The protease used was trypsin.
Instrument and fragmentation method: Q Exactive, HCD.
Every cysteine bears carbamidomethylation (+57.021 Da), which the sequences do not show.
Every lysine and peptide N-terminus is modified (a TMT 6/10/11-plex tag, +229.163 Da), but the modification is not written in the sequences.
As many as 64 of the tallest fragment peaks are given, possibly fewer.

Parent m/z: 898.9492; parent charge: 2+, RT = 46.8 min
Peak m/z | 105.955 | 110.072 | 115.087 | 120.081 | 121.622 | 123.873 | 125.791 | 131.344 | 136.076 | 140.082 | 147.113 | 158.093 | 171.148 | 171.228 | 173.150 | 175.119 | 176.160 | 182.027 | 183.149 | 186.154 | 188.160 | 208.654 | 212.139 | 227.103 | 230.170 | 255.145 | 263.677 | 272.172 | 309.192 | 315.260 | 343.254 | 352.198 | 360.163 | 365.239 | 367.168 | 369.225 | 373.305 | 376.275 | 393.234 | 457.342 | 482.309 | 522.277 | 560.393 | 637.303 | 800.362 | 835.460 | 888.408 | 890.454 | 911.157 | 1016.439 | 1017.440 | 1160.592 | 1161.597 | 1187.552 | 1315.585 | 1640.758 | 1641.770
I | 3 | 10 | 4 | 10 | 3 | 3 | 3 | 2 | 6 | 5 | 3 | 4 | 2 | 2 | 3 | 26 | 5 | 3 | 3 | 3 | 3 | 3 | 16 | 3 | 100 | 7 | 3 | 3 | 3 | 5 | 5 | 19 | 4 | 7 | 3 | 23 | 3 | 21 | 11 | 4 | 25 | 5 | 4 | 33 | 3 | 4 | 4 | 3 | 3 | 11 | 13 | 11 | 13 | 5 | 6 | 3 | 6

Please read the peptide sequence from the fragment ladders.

The precursor ion at m/z 898.9492 carries charge 2+, so its neutral mass is 1795.884 Da.

The y ions, taken from the C-terminus, build up from water plus a proton (19.018):
y1 175.119: +156.101 = R
y2 272.172: +97.053 = P
y3 369.225: +97.053 = P
y4 482.309: +113.084 = L/I
y 1160.592: +678.283 = a gap of unknown composition
Subtracting the last y ion from MH+: 636.30 = a gap of unknown composition

Beginning at a proton (1.007), read the b ions from the N-terminus:
b1 393.234: +392.227 = Y with the terminal +229.16
b2 522.277: +129.043 = E
b3 637.303: +115.026 = D
b4 800.362: +163.059 = Y
b6 1016.439: +216.077 = a mass that would fit D + T, or E + S
b 1315.585: +299.146 = a mass that would fit L/I + W

What the steps support is YEDY<gap 216.077><gap 299.146>LPPR; they leave the rest open. I and L are not distinguished.

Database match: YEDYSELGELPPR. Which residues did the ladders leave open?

Gap 216.077 -> SE (216.075)
Gap 299.146 -> LGE (299.148)
Peptide mass: 1795.883 Da (calculated).

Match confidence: confident, 99%
Matched peaks:
cleaved tag: 230.170
b3: 637.303
y1: 175.119
y4: 482.309
y3: 369.225
y3-NH3: 352.198
b6 iso1: 1017.440
y10 iso1: 1161.597
y10: 1160.592
b6: 1016.439
b1: 393.234
y2-NH3: 255.145
a1: 365.239
immonium Y: 136.076
b9: 1315.585
b2: 522.277
y1-NH3: 158.093
b4: 800.362
y2: 272.172